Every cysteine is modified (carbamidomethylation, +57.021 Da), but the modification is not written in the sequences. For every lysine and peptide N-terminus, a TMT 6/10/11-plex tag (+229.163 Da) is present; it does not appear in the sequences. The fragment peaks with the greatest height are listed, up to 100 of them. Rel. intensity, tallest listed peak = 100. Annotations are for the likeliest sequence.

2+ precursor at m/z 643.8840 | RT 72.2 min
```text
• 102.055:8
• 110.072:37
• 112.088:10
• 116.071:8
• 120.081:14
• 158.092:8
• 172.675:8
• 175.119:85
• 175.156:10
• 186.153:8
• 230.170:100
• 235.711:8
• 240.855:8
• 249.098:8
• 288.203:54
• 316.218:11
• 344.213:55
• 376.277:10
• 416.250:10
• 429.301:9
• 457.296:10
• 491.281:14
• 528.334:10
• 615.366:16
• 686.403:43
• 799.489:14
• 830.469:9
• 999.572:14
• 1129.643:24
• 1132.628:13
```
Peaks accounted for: imm(E) 102.06, imm(R-17) 112.09, y1-17 158.09, y1 175.12, whole tag 230.17, y2 288.20, a1 316.22, b1 344.21, a2 429.30, b2 457.30, b3 528.33, b4 615.37, b5 686.40, b6 799.49, y8 830.47, b8 999.57
Interpretation: NLASALAELR
Confidence in the match: 99%
Other candidates: none
Chemical formula: C53[13C]4H100N15[15N]O17
Monoisotopic mass: 1285.7557 Da
Precursor error: -1.7 ppm
Source protein: Talin-1 isoform X1 (tln1, A0A8M2B1K5)
Taxon: Danio rerio
Observed mass: 1285.753 Da
Residues whose order the peaks leave open: A7-E8

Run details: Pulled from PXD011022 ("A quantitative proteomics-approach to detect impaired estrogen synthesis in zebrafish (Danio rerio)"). Material from Danio rerio was analysed. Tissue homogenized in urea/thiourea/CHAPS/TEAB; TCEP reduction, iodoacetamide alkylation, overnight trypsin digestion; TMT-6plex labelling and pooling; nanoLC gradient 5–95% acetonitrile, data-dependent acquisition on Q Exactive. Sample conditions: material: testis; time: 21 days exposure. The proteins had been digested by trypsin. Instrument: Q Exactive.